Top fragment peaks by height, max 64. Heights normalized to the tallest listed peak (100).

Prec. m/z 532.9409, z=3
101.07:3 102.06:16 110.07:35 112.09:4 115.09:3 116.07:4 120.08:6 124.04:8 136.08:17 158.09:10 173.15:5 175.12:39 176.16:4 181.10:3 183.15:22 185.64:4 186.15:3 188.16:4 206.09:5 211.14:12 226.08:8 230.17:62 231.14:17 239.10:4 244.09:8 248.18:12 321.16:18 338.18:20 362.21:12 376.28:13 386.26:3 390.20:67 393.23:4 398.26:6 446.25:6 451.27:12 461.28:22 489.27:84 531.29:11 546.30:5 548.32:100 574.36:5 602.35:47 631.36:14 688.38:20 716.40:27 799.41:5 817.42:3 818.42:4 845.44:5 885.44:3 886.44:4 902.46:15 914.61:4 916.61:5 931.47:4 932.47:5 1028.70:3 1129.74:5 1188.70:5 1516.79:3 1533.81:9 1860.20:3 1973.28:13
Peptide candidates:
  [TMT6plex]-C[Carbamidomethyl]VLNEGM[Oxidation]PIYR [0.99]
Mods: a TMT 6/10/11-plex tag on the N-terminus, carbamidomethylation on C1 and oxidation on M7
Molecular formula: C66[13C]4H114N17[15N]O20S2
Mass error: +0.4 ppm
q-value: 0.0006
From protein: DnaJ homolog subfamily A member 1 (DNAJA1, P31689)
Protein positions: 302-312
Observed mass: 1595.801 Da
Order not fixed by the main ion series: none
Ions assigned:
101.07:3[unassigned] 102.06:16[Imm-E] 110.07:35[unassigned] 112.09:4[Imm-R-NH3] 115.09:3[unassigned] 116.07:4[unassigned] 120.08:6[unassigned] 124.04:8[unassigned] 136.08:17[Imm-Y] 158.09:10[y1-NH3] 173.15:5[unassigned] 175.12:39[y1] 176.16:4[unassigned] 181.10:3[unassigned] 183.15:22[int PI-CO] 185.64:4[unassigned] 186.15:3[unassigned] 188.16:4[unassigned] 206.09:5[unassigned] 211.14:12[int PI] 226.08:8[int NE-H2O] 230.17:62[intact tag] 231.14:17[unassigned] 239.10:4[unassigned] 244.09:8[int NE] 248.18:12[unassigned] 321.16:18[y2-NH3] 338.18:20[y2] 362.21:12[a1] 376.28:13[unassigned] 386.26:3[unassigned] 390.20:67[b1] 393.23:4[unassigned] 398.26:6[unassigned] 446.25:6[unassigned] 451.27:12[y3] 461.28:22[a2] 489.27:84[b2] 531.29:11[y4-NH3] 546.30:5[unassigned] 548.32:100[y4] 574.36:5[a3] 602.35:47[b3] 631.36:14[y5-CH4SO] 688.38:20[y6-CH4SO] 716.40:27[b4] 799.41:5[unassigned] 817.42:3[y7-CH4SO] 818.42:4[unassigned] 845.44:5[b5] 885.44:3[b6-NH3] 886.44:4[unassigned] 902.46:15[b6] 914.61:4[unassigned] 916.61:5[unassigned] 931.47:4[y8-CH4SO] 932.47:5[unassigned] 1028.70:3[unassigned] 1129.74:5[unassigned] 1188.70:5[unassigned] 1516.79:3[unassigned] 1533.81:9[unassigned] 1860.20:3[unassigned] 1973.28:13[unassigned]

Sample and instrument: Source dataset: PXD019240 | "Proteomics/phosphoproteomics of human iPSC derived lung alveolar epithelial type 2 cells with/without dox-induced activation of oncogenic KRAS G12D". Sample origin: Homo sapiens. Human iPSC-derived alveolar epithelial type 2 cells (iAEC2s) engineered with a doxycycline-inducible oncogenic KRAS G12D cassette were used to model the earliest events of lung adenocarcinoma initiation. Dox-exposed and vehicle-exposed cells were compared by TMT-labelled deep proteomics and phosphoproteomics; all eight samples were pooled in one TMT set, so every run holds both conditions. Conditions of this sample: strain: iPSC line with NKX2-1 GFP and SFTPC tdTomato reporters; material: iPSC-derived alveolar epithelial type 2 cells; genotype: doxycycline-inducible KRAS G12D in AAVS1; extract: whole proteome; tmt mix: doxycycline vs vehicle. The peptides result from digestion with trypsin. The mass spectrometer used for acquisition was Q Exactive HF-X. Fragments with a clear isotope pattern were recalculated as singly charged ions.